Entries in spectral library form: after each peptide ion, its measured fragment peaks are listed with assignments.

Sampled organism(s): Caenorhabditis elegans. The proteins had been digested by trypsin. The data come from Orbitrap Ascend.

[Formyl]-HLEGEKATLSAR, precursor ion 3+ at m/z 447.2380
110.071  40 Imm-H
120.567  22
120.572  30
120.577  15
129.102  68
130.086  9
136.076  15
143.118  17
143.483  17
145.097  13 AT-CO internal
149.023  26
149.045  17
151.042  10
160.043  15
166.061  86 b1
171.113  8
173.092  11 AT internal
175.119  27 y1
176.020  18
178.053  27
187.145  12
210.025  42
212.041  22
223.064  23
240.134  11
251.150  11 a2
279.144  27 b2
326.985  10
333.188  50 y3
334.125  8
341.018  18
343.015  62
345.884  10
359.027  28
361.027  95
373.731  8 y7++
374.192  12
388.190  21 b7-H2O++
397.197  9 b7++
408.188  15 b3
429.089  20
431.087  45
431.902  11
437.753  10
437.905  25
441.233  48 prec-H2O+++
465.209  18 b4
466.763  12 y9++
467.259  8
517.822  16
522.276  25 y10-H2O++
531.284  19 y10++
546.334  10
547.320  100 y5
566.257  11 a5
576.242  7 b5-H2O
577.244  8
587.823  35 y11++
594.252  27 b5
600.346  10 y6-H2O
618.357  77 y6
639.806  12
719.414  8
720.421  28
Match probability: 85%

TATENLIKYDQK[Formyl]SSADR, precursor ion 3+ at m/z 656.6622
112.076  13
120.566  8
120.570  14
129.102  20
136.076  8 Imm-Y
143.482  15
145.097  63 a2
147.113  12
158.093  11 y1-NH3
159.113  19
160.042  14
173.092  40 b2
175.119  20 y1
178.054  11
187.108  10
203.103  11 TE-CO internal
210.026  13
212.103  9
228.135  13 NL internal
231.098  16 TE internal
233.041  9
256.129  10 b3-H2O
274.140  12 b3
345.141  10 TEN internal
357.251  13
448.214  15 y4
458.225  9 TENL internal
459.263  10
520.246  9
535.247  44 y5
588.207  25
593.296  10
599.633  9
612.297  29 b6-H2O
613.295  50 y10++
624.303  10
627.748  16
639.813  20
644.655  9
650.657  41 prec-H2O+++
669.835  56 y11++
674.336  8
691.336  28 y6
717.352  38
726.378  26 y12++
766.883  15
774.891  10 y13-NH3++
783.399  66 y13++
799.305  12
802.372  9 y7-NH3
810.406  20
819.395  16 y7
838.915  9 y14-H2O++
839.412  12 y14-NH3++
847.921  36 y14++
898.446  100 y15++
933.963  9 y16++
934.421  23 y8
1097.487  42 y9
1125.553  11
1126.565  15
1182.454  14
1225.579  26 y10
1338.667  9 y11
Match probability: 85%

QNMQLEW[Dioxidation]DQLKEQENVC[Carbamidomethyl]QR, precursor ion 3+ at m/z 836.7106
108.856  10
129.102  37
143.476  22
143.483  45
175.119  21 y1
210.025  15
225.098  13 b2-H2O
226.082  16 b2-NH3
309.118  11
373.117  47
390.142  21
420.150  20
463.207  29 y3
468.135  10
484.149  22
501.176  58
518.201  12
562.276  14 y4
595.778  28 y9++
614.260  20
652.827  12
661.837  17
676.315  34 y5
703.351  15
716.353  16 y11++
716.851  29
732.339  11
737.848  12
743.303  13
761.671  26
765.352  13 y12-NH3++
773.863  19 y12++
788.344  11 b12++
804.364  28
805.355  24 y6
809.036  11
810.033  17
815.040  56
818.891  10
825.031  11
825.357  18
827.390  12
828.379  15
830.367  43
831.033  100 prec-NH3+++
865.893  11
866.388  19
874.386  23 y13-NH3++
882.889  13 y13++
883.401  21
933.412  28 y7
938.406  12 y14-H2O++
938.916  15 y14-NH3++
939.413  30 y14-NH3++ M+1
947.423  71 y14++
986.451  49
1003.955  35 y15++
1004.464  52 y15++ M+1
1059.483  28 y16-NH3++
1062.461  64 y8
1067.994  18 y16++
1190.549  23 y9
1303.630  14 y10
1317.541  19
Match probability: 90%